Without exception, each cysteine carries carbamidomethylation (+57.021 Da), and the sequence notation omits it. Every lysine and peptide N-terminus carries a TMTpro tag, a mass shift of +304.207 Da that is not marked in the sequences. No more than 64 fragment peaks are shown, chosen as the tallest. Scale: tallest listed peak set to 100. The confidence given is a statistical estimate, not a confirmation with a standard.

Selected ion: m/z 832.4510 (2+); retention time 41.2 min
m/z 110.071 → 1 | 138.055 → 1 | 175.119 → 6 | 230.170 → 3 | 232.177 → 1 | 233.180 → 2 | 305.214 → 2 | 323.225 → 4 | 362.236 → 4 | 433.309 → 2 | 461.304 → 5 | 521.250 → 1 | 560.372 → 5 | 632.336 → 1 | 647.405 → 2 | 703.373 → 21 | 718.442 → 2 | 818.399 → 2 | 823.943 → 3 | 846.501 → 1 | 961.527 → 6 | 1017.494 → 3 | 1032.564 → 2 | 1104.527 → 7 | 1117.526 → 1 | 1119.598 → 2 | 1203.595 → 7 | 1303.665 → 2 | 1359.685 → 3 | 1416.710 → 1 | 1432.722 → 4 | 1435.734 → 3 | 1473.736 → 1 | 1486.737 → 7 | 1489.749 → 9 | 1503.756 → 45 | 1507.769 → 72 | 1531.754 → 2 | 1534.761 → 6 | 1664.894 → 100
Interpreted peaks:
175.119 → y1 +R
632.336 → y5
703.373 → y6 +A
818.399 → y7 +D
1017.494 → y9 +AQ
1104.527 → y10 +S
1203.595 → y11 +V
362.236 → b1 +G
461.304 → b2 +V
560.372 → b3 +V
647.405 → b4 +S
718.442 → b5 +A
846.501 → b6 +Q
961.527 → b7 +D
1032.564 → b8 +A
1119.598 → b9 +S
433.309 → a2
823.943 → parent-NH3(2+)
305.214 → intact tag
Rank 1: GVVSAQDASLQER (confidence 0.99)
Mods: only the fixed ones | Precursor mass error: +0.8 ppm | Matched intensity: 24% | Bonds covered: 10 of 12 | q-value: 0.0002 | Protein's organism: Rattus norvegicus | Residues whose order the peaks leave open: L10-E12

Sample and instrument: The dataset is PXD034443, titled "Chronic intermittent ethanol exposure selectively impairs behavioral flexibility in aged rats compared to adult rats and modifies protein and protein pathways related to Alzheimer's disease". Sample organism: Rattus norvegicus. The sample: material: hippocampus; time: aged (70 weeks old at start); tmt mix: ethanol gavage and water gavage rats; fraction: 16. Proteins were proteolysed with trypsin. Acquired on Q Exactive HF.